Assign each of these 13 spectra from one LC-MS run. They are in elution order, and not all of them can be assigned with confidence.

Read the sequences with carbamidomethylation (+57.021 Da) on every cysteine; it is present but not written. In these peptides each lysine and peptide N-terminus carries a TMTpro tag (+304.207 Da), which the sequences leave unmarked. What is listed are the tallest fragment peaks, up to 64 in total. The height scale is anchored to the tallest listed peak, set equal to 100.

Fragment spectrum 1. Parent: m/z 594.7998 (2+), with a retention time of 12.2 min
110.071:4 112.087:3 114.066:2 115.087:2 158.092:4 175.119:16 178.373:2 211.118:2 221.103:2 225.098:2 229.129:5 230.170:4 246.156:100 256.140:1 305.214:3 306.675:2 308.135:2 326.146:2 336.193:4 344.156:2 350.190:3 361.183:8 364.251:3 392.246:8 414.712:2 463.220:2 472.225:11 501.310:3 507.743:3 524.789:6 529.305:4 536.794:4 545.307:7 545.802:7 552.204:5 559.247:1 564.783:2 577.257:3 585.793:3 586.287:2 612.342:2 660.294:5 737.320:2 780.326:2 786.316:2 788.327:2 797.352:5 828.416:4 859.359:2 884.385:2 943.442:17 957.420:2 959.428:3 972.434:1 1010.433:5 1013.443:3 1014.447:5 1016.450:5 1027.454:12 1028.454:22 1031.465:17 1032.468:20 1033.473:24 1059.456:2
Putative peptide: SHT(-h2o)SEDAR
Estimated probability: 0.80
Lower-ranked matches: SHTS(-h2o)EDAR, 0.10
The peaks do not settle the modification site.
Protein match: Protein NDRG1 (Ndrg1, Q62433)
Location: 364-371
Peak labels under the best match: 110.071 imm(H) | 112.087 imm(R-NH3) | 158.092 y1-NH3 | 175.119 y1 | 221.103 internal-HT(-h2o) | 229.129 y2-NH3 | 246.156 y2 | 305.214 tag ion | 308.135 internal-HT(-h2o)S | 344.156 y3-NH3 | 350.190 b4++ | 361.183 y3 | 364.251 a1 | 392.246 b1 | 414.712 b5++ | 463.220 b6-H2O++ | 472.225 b6++ | 501.310 a2 | 507.743 b7++ | 529.305 b2 | 559.247 y5-H2O | 577.257 y5 | 585.793 precursor-H2O++ | 586.287 precursor-NH3++ | 612.342 b3 | 660.294 y6 | 780.326 y7-NH3 | 797.352 y7 | 828.416 b5 | 943.442 b6

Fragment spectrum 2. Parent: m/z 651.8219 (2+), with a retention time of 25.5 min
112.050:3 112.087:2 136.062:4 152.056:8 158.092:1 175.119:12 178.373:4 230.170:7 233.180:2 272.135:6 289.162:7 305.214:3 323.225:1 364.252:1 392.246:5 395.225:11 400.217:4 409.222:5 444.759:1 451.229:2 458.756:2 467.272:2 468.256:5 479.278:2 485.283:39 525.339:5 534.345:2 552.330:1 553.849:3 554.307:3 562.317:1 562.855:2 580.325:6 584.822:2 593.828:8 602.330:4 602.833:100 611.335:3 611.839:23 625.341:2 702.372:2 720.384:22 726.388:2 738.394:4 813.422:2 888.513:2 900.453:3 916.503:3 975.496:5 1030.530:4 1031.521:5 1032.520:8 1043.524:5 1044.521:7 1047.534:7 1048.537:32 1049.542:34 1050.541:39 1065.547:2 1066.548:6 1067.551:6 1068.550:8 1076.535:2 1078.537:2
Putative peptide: SSTAS(ph)PVNR
Estimated probability: 0.99
Molecular formula: C44[13C]7H89N14[15N]2O21P
Intensity explained: 44%
Protein match: SAFB-like transcription modulator (Sltm, Q8CH25)
Location: 995-1003
Peak labels: 112.087 imm(R-NH3) | 158.092 y1-NH3 | 175.119 y1 | 272.135 y2-NH3 | 289.162 y2 | 305.214 tag ion | 364.252 a1 | 392.246 b1 | 467.272 y4-H2O | 468.256 y4-NH3 | 479.278 b2 | 485.283 y4 | 552.330 a3 | 554.307 y5-H3PO4 | 562.317 b3-H2O | 580.325 b3 | 602.833 precursor-H3PO4++ | 625.341 y6-H3PO4 | 720.384 b5-H3PO4 | 726.388 y7-H3PO4 | 813.422 y8-H3PO4 | 916.503 b7-H3PO4

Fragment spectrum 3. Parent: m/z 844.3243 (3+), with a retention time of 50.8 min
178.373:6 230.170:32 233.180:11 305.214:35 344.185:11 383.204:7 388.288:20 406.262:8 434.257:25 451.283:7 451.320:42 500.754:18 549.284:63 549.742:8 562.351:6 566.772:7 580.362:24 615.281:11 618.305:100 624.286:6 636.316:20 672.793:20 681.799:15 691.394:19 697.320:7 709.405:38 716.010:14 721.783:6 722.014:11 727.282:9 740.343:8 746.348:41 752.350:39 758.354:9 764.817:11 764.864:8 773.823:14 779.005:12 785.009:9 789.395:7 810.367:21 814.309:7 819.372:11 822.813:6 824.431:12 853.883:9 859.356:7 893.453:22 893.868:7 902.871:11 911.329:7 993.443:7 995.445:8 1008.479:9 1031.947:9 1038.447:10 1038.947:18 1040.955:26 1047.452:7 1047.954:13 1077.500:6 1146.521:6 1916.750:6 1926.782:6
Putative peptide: EDS(ph)PERCS(ph)DS(ph)DEEK
Estimated probability: 0.90
Molecular formula: C79[13C]14H152N21[15N]4O48P3S
Intensity explained: 44%
Protein match: Clathrin interactor 1 (Clint1, Q99KN9)
Location: 233-246
Peak labels: 305.214 tag ion | 383.204 internal-PER | 406.262 a1 | 434.257 b1 | 451.320 y1 | 500.754 b6-H3PO4++ | 549.284 b2 | 549.742 b6++ | 562.351 y2-H2O | 580.362 y2 | 618.305 b3-H3PO4 | 691.394 y3-H2O | 709.405 y3 | 721.783 b9-H3PO4++ | 824.431 y4 | 859.356 y11-H3PO4++ | 893.453 y5-H3PO4 | 1008.479 y6-H3PO4

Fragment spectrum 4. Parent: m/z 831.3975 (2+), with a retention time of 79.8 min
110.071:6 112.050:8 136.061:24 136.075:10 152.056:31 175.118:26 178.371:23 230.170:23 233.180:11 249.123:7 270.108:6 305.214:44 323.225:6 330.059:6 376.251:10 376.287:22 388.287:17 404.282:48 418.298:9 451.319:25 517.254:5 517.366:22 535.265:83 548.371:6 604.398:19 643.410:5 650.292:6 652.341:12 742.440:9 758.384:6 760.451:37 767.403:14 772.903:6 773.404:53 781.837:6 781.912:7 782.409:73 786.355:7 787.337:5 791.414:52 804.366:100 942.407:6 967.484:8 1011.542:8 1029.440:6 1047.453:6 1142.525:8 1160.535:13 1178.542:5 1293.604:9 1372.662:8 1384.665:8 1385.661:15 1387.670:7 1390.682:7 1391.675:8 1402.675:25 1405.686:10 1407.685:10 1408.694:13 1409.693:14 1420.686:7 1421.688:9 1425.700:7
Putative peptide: VLSSS(ph)PGDSCLR
Estimated probability: 0.90
Lower-ranked matches: VLSS(ph)SPGDSCLR, 0.10
The peaks do not settle the modification site.
Molecular formula: C59[13C]7H114N17[15N]2O26PS
Intensity explained: 47%
Protein match: Pumilio homolog 1 (Pum1, Q80U78)
Location: 225-236
Peak labels under the best match: 175.118 y1 | 270.108 internal-PGD | 305.214 tag ion | 376.287 a1 | 404.282 b1 | 517.254 y4-H2O | 517.366 b2 | 535.265 y4 | 604.398 b3 | 650.292 y5 | 760.451 b5-H3PO4 | 782.409 precursor-H3PO4++ | 786.355 y7-H2O | 787.337 y7-NH3 | 804.366 y7 | 1047.453 y10-H3PO4 | 1160.535 y11-H3PO4

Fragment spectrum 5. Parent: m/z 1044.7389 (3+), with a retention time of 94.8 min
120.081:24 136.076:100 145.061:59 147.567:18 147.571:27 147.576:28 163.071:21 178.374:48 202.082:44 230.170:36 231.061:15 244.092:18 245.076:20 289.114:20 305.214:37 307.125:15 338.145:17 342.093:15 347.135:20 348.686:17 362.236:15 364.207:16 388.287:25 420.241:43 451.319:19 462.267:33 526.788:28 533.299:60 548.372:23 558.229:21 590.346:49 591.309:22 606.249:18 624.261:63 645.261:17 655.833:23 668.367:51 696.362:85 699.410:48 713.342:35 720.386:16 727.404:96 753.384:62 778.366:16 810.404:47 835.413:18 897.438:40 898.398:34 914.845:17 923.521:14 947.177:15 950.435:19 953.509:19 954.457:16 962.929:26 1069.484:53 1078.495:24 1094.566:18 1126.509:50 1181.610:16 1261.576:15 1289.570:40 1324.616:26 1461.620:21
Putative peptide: GGGGYGGSGDGYNGFGNDGGYGGGS(ph)PGYSGGS
Estimated probability: 0.90
Molecular formula: C122[13C]7H176N35[15N]2O53P
Intensity explained: 47%
Protein match: Heterogeneous nuclear ribonucleoprotein A1 (Hnrnpa1, Q5EBP8)
Location: 233-264
Peak labels: 120.081 imm(F) | 136.076 imm(Y) | 145.061 y2-H2O | 163.071 y2 | 202.082 y3-H2O | 289.114 y4-H2O | 305.214 tag ion | 307.125 y4 | 362.236 b1 | 533.299 b4 | 606.249 y7-H2O | 624.261 y7 | 668.367 a5 | 696.362 b5 | 753.384 b6 | 810.404 b7 | 897.438 b8 | 954.457 b9 | 1069.484 b10 | 1126.509 b11 | 1261.576 a12 | 1289.570 b12

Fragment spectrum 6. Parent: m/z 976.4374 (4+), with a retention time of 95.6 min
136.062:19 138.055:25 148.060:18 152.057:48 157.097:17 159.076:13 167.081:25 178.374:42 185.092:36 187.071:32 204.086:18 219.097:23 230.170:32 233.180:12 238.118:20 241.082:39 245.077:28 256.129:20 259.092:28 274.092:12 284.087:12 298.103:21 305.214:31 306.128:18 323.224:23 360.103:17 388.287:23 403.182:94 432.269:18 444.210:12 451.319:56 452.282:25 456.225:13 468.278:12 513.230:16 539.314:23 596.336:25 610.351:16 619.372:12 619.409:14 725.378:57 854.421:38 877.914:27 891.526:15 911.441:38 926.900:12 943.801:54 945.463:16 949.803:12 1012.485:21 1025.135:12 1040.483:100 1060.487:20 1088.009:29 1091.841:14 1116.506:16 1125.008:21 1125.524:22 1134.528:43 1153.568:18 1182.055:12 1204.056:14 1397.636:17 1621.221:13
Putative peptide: FSGEEGEIEDDES(ph)GTENREEKDSLQPSAE at M+1
Estimated probability: 0.40
Lower-ranked matches: FSGEEGEIEDDESGTENREEKDS(ph)LQPSAE at M+1, 0.35; FSGEEGEIEDDESGT(ph)ENREEKDSLQPSAE at M+1, 0.15
The peaks do not settle the modification site.
Protein match: Thyroid hormone receptor-associated protein 3 (Thrap3, Q569Z6)
Location: 923-951
Peak labels under the best match: 148.060 y1 | 219.097 y2 | 238.118 internal-PSA-H2O | 256.129 internal-PSA | 305.214 tag ion | 306.128 y3 | 360.103 internal-EDD | 403.182 y4 | 444.210 internal-DSLQ | 452.282 b1 | 513.230 y5-H2O | 539.314 b2 | 596.336 b3 | 725.378 b4 | 854.421 b5 | 911.441 b6 | 1012.485 a7 | 1040.483 b7 | 1153.568 b8 | 1204.056 y19-H3PO4++ | 1397.636 b10

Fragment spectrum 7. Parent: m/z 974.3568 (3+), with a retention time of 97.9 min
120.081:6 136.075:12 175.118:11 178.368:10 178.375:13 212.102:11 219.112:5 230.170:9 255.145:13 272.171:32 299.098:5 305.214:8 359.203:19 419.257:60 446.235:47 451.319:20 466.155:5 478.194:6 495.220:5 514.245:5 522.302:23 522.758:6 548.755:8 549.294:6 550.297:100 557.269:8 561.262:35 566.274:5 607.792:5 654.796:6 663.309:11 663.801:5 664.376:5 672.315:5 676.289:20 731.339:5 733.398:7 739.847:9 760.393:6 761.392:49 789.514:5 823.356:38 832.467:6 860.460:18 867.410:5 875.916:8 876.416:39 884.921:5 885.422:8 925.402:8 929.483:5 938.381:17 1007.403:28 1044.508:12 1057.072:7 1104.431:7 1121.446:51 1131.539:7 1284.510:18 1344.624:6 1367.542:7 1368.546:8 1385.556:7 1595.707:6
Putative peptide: NMPNVS(ph)DSET(ph)YNS(ph)DFDDSSPR
Estimated probability: 0.60
Lower-ranked matches: NMPNVS(ph)DS(ph)ETYNS(ph)DFDDSSPR, 0.35
The peaks do not settle the modification site.
Protein match: Deoxynucleotidyltransferase terminal-interacting protein 2 (Dnttip2, Q8R2M2)
Location: 243-263
Peak labels under the best match: 120.081 imm(F) | 136.075 imm(Y) | 175.118 y1 | 212.102 internal-PN | 255.145 y2-NH3 | 272.171 y2 | 305.214 tag ion | 359.203 y3 | 419.257 b1 | 446.235 y4 | 522.302 a2 | 550.297 b2 | 561.262 y5 | 676.289 y6 | 733.398 a4 | 761.392 b4 | 823.356 y7 | 832.467 a5 | 860.460 b5 | 929.483 b6-H3PO4 | 938.381 y8 | 1007.403 y9-H3PO4 | 1044.508 b7-H3PO4 | 1121.446 y10-H3PO4 | 1131.539 b8-H3PO4 | 1284.510 y11-H3PO4

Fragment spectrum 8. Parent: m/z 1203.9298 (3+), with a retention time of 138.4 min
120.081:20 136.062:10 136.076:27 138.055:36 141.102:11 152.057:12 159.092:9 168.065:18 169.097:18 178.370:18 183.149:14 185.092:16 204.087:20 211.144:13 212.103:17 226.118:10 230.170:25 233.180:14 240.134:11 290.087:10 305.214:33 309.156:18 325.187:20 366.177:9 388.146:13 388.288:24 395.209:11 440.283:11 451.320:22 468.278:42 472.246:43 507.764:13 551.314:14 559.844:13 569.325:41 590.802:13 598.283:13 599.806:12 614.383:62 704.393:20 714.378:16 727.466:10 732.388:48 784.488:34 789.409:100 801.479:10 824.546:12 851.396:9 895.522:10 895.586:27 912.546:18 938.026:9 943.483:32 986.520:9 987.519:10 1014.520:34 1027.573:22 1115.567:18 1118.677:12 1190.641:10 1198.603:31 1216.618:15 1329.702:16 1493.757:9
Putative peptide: YTYGPGATTIYPAAGGSDDWAYDQGIKY
Estimated probability: 0.99
Molecular formula: C154[13C]14H239N33[15N]4O51
Intensity explained: 59%
Protein match: Carboxypeptidase B (Cpb1, B2RS76)
Location: 344-371
Peak labels: 136.076 imm(Y) | 141.102 internal-PA-CO | 159.092 imm(W) | 169.097 internal-PA | 212.103 internal-GPG | 226.118 internal-PGA | 240.134 internal-PAA | 305.214 tag ion | 440.283 a1 | 468.278 b1 | 551.314 b2-H2O | 569.325 b2 | 614.383 y2 | 704.393 a3 | 714.378 b3-H2O | 727.466 y3 | 732.388 b3 | 784.488 y4 | 789.409 b4 | 895.522 y5-NH3 | 912.546 y5 | 943.483 b6 | 986.520 a7 | 987.519 a7 M+1 | 1014.520 b7 | 1027.573 y6 | 1115.567 b8 | 1190.641 y7 | 1198.603 b9-H2O | 1216.618 b9 | 1329.702 b10

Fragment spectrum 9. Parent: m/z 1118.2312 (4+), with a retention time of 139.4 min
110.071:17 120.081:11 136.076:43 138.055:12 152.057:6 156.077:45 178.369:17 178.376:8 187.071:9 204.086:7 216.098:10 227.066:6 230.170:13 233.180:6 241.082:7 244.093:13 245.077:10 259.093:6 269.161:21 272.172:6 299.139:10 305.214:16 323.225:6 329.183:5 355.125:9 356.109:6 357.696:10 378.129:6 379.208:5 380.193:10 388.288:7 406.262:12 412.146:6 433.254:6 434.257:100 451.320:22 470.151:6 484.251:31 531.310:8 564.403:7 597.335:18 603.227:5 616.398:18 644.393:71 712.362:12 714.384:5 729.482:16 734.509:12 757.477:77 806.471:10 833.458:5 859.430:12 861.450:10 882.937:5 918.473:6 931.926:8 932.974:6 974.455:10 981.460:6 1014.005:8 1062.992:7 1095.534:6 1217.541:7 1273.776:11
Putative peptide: EPLLPPDDDT(ph)RDNVYYYDEEGGGEEDQDFDLSQLH
Estimated probability: 0.90
Molecular formula: C184[13C]7H275N44[15N]2O76P
Intensity explained: 74%
Protein match: Cadherin-1 (Cdh1, P09803)
Location: 741-775
Peak labels: 110.071 imm(H) | 120.081 imm(F) | 136.076 imm(Y) | 156.077 y1 | 187.071 internal-EG | 216.098 internal-SQ | 227.066 internal-DE-H2O | 241.082 internal-EE-H2O | 244.093 internal-DQ | 245.077 internal-DE | 259.093 internal-EE | 269.161 y2 | 305.214 tag ion | 329.183 internal-LSQ | 378.129 internal-DFD | 379.208 y3-H2O | 380.193 y3-NH3 | 406.262 a1 | 434.257 b1 | 484.251 y4 | 531.310 b2 | 597.335 y5 | 616.398 a3 | 644.393 b3 | 712.362 y6 | 729.482 a4 | 757.477 b4 | 859.430 y7 | 882.937 b13-H3PO4++ | 931.926 b13++ | 974.455 y8 | 981.460 b14++ | 1014.005 b15-H3PO4++ | 1062.992 b15++ | 1095.534 b16-H3PO4++ | 1217.541 y10

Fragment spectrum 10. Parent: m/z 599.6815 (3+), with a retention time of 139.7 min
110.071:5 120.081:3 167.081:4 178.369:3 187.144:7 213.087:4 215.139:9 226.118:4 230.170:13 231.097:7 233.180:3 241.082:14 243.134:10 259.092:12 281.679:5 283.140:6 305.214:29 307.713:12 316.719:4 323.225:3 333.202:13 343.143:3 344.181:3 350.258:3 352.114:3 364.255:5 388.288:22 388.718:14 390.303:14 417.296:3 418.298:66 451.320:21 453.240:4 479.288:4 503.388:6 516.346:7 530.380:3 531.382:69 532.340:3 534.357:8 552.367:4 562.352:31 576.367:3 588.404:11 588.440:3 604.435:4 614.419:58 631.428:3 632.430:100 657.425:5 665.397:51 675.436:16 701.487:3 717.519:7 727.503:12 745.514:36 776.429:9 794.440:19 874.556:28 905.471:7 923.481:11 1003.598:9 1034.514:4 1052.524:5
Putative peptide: LITLEEEMT(-h2o)K
Estimated probability: 0.85
Molecular formula: C68[13C]14H139N13[15N]4O24S
Intensity explained: 77%
Protein match: Protein disulfide-isomerase (P4hb, P09103)
Location: 319-328
Peak labels: 187.144 internal-IT-CO | 215.139 internal-IT | 231.097 internal-EE-CO | 241.082 internal-EE-H2O | 243.134 internal-LE | 259.092 internal-EE | 305.214 tag ion | 333.202 y3++ | 344.181 internal-TLE | 388.718 y4-H2O++ | 390.303 a1 | 418.298 b1 | 451.320 y1 | 453.240 y5-H2O++ | 503.388 a2 | 516.346 y2-H2O | 531.382 b2 | 534.357 y2 | 604.435 a3 | 614.419 b3-H2O | 632.430 b3 | 665.397 y3 | 717.519 a4 | 727.503 b4-H2O | 745.514 b4 | 776.429 y4-H2O | 794.440 y4 | 874.556 b5 | 905.471 y5-H2O | 923.481 y5 | 1003.598 b6 | 1034.514 y6-H2O | 1052.524 y6

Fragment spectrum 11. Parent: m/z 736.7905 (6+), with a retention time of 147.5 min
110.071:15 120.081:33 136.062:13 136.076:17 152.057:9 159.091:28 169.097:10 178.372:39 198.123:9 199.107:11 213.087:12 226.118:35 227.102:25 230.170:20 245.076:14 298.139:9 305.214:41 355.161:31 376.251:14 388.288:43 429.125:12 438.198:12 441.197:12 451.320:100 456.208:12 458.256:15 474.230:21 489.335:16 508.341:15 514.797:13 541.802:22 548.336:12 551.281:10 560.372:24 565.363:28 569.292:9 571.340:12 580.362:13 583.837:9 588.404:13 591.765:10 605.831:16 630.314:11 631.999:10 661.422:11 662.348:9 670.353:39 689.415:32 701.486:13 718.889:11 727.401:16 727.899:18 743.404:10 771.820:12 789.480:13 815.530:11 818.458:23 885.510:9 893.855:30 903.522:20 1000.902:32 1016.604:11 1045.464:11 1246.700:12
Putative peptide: FSEMMDHMGGDEDVDLPEVDGADDDS(ph)QDS(ph)DDEK at M+2
Estimated probability: 0.60
Peak labels: 110.071 imm(H) | 120.081 imm(F) | 305.214 tag ion | 441.197 internal-PEVD | 451.320 y1 | 580.362 y2 | 591.765 b7++ | 771.820 b11++ | 893.855 b13++ | 1000.902 b15++ | 1045.464 b6

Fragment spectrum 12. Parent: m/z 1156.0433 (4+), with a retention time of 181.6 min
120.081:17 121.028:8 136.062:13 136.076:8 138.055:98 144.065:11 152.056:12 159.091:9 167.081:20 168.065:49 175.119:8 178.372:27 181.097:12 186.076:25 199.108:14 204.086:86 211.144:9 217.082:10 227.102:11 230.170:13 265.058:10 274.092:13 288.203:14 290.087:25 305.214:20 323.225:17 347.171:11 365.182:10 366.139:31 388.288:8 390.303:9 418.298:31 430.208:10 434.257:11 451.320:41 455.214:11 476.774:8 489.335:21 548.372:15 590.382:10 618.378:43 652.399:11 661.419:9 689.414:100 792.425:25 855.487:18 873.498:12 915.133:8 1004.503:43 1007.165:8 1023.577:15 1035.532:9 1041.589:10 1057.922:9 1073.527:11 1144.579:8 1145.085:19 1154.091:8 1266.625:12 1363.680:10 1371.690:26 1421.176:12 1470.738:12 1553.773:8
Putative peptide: LAEAPSPAPT(ph)PS(ph)PTPLEDFGLQTSASPGRLS(ph)PDFVEELR
Estimated probability: 0.30
Lower-ranked matches: LAEAPS(ph)PAPTPS(ph)PTPLEDFGLQTSASPGRLS(ph)PDFVEELR, 0.25; LAEAPS(ph)PAPT(ph)PSPTPLEDFGLQTSASPGRLS(ph)PDFVEELR, 0.10
The peaks do not settle the modification site.
Peak labels under the best match: 120.081 imm(F) | 175.119 y1 | 288.203 y2 | 305.214 tag ion | 390.303 a1 | 418.298 b1 | 455.214 internal-PLED | 489.335 b2 | 590.382 a3 | 618.378 b3 | 661.419 a4 | 689.414 b4 | 792.425 y6 | 855.487 b6-H2O | 873.498 b6 | 1004.503 y8 | 1023.577 b8-H2O | 1041.589 b8 | 1073.527 y9-H3PO4 | 1144.579 y21-H3PO4++ | 1145.085 y21-H3PO4++ M+1 | 1266.625 y23-H3PO4++ | 1371.690 y25-H3PO4++ | 1470.738 y27-H3PO4++

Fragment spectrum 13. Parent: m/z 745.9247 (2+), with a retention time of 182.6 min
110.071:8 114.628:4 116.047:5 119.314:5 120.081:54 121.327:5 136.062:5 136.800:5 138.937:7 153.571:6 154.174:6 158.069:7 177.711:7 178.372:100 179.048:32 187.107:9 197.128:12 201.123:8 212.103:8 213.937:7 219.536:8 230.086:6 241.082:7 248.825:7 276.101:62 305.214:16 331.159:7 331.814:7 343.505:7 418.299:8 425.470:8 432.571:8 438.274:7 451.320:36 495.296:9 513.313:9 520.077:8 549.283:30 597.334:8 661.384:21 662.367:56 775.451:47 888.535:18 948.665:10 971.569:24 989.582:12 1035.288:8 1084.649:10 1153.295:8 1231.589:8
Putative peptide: EDILLTLLPC
Estimated probability: 0.99
Molecular formula: C61[13C]7H116N12[15N]2O20S
Intensity explained: 39%
Protein match: Inactive pancreatic lipase-related protein 1 (Pnliprp1, Q5BKQ4)
Location: 458-467
Peak labels: 179.048 y1 | 276.101 y2 | 305.214 tag ion | 549.283 b2 | 662.367 b3 | 775.451 b4 | 888.535 b5 | 971.569 b6-H2O | 989.582 b6 | 1084.649 b7-H2O

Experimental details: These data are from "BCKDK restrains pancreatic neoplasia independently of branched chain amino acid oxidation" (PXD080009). The sample analysed here came from Mus musculus. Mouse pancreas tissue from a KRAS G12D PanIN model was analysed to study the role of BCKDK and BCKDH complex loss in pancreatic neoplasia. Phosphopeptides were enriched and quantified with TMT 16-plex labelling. Peptides were generated by digestion with trypsin. Measured on Orbitrap Fusion Lumos (HCD).